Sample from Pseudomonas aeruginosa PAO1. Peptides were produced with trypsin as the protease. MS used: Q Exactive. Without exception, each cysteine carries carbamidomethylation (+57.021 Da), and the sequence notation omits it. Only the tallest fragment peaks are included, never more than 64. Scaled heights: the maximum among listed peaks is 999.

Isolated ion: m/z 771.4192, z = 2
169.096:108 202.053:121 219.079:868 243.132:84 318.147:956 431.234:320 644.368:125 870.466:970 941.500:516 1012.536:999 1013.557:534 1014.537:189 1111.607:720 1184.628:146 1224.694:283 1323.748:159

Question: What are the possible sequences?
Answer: AM[+15.9949]VLVAAPEGIEAVR (confident)

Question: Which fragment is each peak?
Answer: 169.096 [internal-AP]; 219.079 [b2]; 243.132 [internal-IE]; 318.147 [b3]; 431.234 [b4]; 644.368 [y6]; 870.466 [y8]; 941.500 [y9]; 1012.536 [y10]; 1111.607 [y11]; 1224.694 [y12]; 1323.748 [y13]

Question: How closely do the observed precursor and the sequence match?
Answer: That is an error of -2.9 ppm, since the calculated m/z is 771.4214.